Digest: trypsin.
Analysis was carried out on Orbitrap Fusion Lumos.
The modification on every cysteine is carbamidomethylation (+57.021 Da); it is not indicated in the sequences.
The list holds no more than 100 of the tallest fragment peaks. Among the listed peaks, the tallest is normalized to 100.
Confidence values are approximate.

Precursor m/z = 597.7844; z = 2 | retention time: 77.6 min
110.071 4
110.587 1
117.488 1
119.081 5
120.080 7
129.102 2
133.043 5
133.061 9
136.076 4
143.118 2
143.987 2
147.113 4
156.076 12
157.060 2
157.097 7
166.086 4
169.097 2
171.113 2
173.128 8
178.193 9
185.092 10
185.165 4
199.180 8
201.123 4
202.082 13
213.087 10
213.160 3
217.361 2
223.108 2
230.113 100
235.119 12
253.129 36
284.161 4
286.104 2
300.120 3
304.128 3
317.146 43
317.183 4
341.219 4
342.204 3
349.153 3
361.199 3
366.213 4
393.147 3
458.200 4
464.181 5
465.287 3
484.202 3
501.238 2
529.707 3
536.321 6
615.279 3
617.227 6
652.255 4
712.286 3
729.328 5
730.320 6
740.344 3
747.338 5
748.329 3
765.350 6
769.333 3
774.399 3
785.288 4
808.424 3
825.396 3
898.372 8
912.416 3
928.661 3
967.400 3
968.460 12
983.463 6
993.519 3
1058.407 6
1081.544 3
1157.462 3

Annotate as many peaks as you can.
imm F at 120.080 | y1+ at 133.061 | int SP-CO at 157.097 | int IS-CO at 173.128 | int SP at 185.092 | int IS at 201.123 | b2+ at 202.082 | y2-NH3+ at 213.087 | y2+ at 230.113 | y3-NH3+ at 300.120 | y3+ at 317.146 | b3+ at 349.153 | b4+ at 464.181 | b6+ at 652.255 | b7-H2O+ at 747.338 | b7-NH3+ at 748.329 | b7+ at 765.350

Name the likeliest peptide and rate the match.
1. SNFDSTLISPN (prob. 0.99)

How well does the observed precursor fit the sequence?
Since the calculated m/z is 597.7855, the error works out to -1.8 ppm.

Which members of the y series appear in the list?
y1, y2 and y3.